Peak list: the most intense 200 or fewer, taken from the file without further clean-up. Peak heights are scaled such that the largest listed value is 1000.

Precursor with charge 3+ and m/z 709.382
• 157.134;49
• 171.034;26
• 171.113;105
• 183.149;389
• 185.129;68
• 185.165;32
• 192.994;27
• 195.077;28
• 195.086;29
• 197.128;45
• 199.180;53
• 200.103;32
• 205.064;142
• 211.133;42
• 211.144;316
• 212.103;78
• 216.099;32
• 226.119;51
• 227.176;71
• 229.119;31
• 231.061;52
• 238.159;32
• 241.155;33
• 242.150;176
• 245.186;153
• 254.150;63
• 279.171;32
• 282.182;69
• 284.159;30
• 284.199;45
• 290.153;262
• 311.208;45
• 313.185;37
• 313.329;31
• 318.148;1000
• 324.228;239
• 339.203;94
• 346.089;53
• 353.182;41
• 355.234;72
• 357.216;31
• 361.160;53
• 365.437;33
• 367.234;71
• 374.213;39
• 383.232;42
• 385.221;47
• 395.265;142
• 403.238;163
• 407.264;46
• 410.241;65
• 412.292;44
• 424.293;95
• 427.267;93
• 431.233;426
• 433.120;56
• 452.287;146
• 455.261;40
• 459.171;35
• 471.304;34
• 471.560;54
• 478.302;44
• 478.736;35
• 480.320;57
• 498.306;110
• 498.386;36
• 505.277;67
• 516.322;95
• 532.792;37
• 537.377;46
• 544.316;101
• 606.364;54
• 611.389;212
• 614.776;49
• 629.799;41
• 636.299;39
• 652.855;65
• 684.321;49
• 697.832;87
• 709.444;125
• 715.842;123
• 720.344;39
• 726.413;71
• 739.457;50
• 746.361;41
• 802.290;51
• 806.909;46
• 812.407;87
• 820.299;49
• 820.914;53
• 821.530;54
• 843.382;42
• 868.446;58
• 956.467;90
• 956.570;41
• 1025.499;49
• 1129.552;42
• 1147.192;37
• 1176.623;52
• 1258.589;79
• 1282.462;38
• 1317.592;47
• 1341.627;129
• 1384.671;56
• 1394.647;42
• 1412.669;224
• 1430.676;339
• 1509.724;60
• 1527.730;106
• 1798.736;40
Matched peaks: 245.186: y2, 171.113: b2, 427.267: b4, 498.306: b5, 611.389: b6, 726.413: b7, 956.467: b9, 478.736: b9++, 1258.589: b12, 629.799: b12++, 1430.676: b14, 715.842: b14++, 1527.730: b15, 820.914: b16++, 227.176: y2-H2O, 284.199: y3-H2O, 355.234: y4-H2O, 282.182: b3-NH3, 410.241: b4-NH3, 1025.499: b10-H2O, 1341.627: b13-H2O, 1412.669: b14-H2O, 1509.724: b15-H2O, 868.446: b17-H2O++, 242.150: internal LAG, 313.185: internal QAI, 324.228: internal PIL, 346.089: internal DDD, 383.232: internal TAPI, 385.221: internal GKQA, 395.265: internal APIL, 433.120: internal DDDS, 452.287: internal PILAG, 459.171: internal IDDD
Call: LGKQAIDDDSSQTAPILAGLL
Est. probability: 0.99
Modifications: none | Elemental formula: C92H156N24O33 | Calculated mass: 2125.1267 Da | Bond coverage: 11 of 20 | Neutral mass: 2125.124 Da

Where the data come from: Species sampled: Caenorhabditis elegans. The sample: strain: syp-4::ha(ie29); gfp::cosa-1(meIs8); genotype: HA-tagged SYP-4, GFP-tagged COSA-1; material: meiotic nuclei from germline; time: young adult (48 hours after L1); medium: peptone-enriched nematode growth medium with E. coli OP50; treatment: bait: anti-HA antibody (SYP-4::HA); extract: anti-HA immunoprecipitation, in-gel digestion. The peptides come from proteins digested with chymotrypsin.